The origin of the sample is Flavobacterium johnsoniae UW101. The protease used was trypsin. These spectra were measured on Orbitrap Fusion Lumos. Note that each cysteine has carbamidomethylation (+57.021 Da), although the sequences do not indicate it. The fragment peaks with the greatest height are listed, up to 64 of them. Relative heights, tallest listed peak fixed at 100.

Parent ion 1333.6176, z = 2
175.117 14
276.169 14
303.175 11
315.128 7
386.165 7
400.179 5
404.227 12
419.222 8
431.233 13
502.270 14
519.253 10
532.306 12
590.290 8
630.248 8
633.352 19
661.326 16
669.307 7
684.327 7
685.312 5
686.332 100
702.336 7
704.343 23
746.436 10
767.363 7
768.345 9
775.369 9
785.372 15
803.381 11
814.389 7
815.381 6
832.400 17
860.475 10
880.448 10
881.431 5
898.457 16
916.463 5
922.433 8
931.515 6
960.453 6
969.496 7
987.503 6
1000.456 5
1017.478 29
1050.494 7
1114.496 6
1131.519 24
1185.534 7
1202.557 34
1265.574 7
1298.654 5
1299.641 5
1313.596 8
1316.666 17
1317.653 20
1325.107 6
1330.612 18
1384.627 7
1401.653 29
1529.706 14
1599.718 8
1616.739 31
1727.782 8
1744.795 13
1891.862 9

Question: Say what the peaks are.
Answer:
m/z 175.117: y1
m/z 276.169: b2
m/z 303.175: y2
m/z 315.128: internal QDA
m/z 386.165: internal QDAA
m/z 404.227: b3
m/z 431.233: y3
m/z 502.270: y4
m/z 519.253: b4
m/z 590.290: b5
m/z 661.326: b6
m/z 704.343: y5
m/z 775.369: b7
m/z 815.381: y6-17
m/z 832.400: y6
m/z 922.433: b8
m/z 960.453: y7
m/z 1000.456: y8-17
m/z 1017.478: y8
m/z 1050.494: b9
m/z 1114.496: y9-17
m/z 1131.519: y9
m/z 1185.534: y10-17
m/z 1202.557: y10
m/z 1265.574: b11
m/z 1313.596: y11-17
m/z 1325.107: p-17^2
m/z 1330.612: y11
m/z 1384.627: y12-17
m/z 1401.653: y12
m/z 1529.706: y13
m/z 1599.718: y14-17
m/z 1616.739: y14
m/z 1727.782: y15-17
m/z 1744.795: y15
m/z 1891.862: y16

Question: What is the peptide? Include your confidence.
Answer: FKQDAANFQSQAQANGQQW[Oxidation]AQQR (0.90)

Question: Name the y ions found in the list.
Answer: y1, y2, y3, y4, y5, y6, y7, y8, y9, y10, y11, y12, y13, y14, y15 and y16.

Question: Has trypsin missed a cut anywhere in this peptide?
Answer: missed=1; after K2.

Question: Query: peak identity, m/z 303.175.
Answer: For m/z 303.175, the assignment is y2: the last 2 residues (QR), charge 1+.

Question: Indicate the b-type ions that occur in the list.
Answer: b2, b3, b4, b5, b6, b7, b8, b9 and b11.